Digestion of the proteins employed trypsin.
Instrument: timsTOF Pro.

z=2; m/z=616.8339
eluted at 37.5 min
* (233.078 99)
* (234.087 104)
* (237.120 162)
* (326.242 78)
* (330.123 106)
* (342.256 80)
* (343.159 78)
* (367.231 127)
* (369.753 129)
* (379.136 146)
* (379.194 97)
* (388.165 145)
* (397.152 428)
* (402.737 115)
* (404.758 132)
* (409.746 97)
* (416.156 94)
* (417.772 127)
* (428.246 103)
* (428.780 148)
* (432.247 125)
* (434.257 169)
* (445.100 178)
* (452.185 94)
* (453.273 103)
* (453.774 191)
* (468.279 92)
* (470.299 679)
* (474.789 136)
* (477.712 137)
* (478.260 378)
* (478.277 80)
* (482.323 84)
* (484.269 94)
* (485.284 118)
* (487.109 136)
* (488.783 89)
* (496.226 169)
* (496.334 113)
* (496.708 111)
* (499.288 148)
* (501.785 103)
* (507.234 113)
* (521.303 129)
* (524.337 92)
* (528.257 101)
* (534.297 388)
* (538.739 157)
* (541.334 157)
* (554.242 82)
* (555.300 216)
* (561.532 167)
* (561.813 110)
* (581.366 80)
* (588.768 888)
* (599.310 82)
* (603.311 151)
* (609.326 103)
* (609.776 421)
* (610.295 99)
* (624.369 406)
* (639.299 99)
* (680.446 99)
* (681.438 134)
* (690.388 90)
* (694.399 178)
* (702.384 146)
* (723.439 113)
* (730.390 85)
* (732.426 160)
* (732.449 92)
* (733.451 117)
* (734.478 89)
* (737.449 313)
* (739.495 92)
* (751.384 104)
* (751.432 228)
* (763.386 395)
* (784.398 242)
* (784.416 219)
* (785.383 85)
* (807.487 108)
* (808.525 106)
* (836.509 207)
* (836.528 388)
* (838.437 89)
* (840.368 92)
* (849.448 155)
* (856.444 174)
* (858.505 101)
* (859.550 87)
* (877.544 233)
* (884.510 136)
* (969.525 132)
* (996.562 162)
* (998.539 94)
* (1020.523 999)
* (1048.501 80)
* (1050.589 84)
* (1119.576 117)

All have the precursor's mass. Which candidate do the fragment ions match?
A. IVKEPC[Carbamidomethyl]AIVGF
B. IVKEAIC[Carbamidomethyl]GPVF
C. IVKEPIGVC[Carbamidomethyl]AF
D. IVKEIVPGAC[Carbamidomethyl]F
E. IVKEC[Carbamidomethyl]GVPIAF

Final answer: C, IVKEPIGVC[Carbamidomethyl]AF. b and y ion matches: 5 for A, 6 for B, 12 for C, 7 for D and 7 for E.

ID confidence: 0.99
Peaks accounted for: y2+ at 237.120; GVC[Carbamidomethyl]A internal at 388.165; y3+ at 397.152; b4-NH3+ at 453.273; b4+ at 470.299; y4+ at 496.226; b10++ at 534.297; b6+ at 680.446; b7+ at 737.449; y7+ at 763.386; b8+ at 836.528; b9+ at 996.562; y9+ at 1020.523; y10+ at 1119.576